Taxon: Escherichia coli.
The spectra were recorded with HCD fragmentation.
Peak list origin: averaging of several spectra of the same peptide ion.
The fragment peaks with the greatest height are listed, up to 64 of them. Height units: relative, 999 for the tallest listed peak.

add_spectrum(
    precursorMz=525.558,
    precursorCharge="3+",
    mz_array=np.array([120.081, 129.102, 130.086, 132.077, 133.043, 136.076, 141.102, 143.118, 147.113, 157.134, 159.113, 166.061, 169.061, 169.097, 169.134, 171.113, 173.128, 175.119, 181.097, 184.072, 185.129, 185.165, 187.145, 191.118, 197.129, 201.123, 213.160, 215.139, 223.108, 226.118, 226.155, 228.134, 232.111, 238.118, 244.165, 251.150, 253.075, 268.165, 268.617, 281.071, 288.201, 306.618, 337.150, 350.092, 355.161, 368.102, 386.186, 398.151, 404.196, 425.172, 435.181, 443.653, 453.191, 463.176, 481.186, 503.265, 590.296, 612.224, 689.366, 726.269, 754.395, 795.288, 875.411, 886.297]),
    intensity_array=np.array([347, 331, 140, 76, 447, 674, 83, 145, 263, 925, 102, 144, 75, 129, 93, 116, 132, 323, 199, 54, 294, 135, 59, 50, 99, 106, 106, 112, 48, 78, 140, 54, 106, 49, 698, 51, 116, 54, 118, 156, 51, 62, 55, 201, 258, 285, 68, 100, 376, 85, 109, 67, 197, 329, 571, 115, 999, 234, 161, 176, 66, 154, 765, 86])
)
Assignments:
129.10: y1-H2O+
130.09: y1-NH3+
133.04: immonium C(cam)
147.11: y1+
226.16: y2-H2O+
244.17: y2+
253.08: a2+
281.07: b2+
306.62: b5++
350.09: b3-H2O+
368.10: b3+
386.19: y3-H2O+
404.20: y3+
443.65: b7++
453.19: a4+
463.18: b4-H2O+
481.19: b4+
503.27: y4+
590.30: y5+
612.22: b5+
689.37: y6+
726.27: b6+
886.30: b7+
Putative peptide: C[Pyro-carbamidomethyl]HSIMNC[Carbamidomethyl]VSVC[Carbamidomethyl]PK (secure)
Theoretical neutral mass: 1573.6510 Da; Bonds covered: 11 of 12; From protein: Succinate dehydrogenase iron-sulfur subunit (sdhB, P07014); Organism: Escherichia coli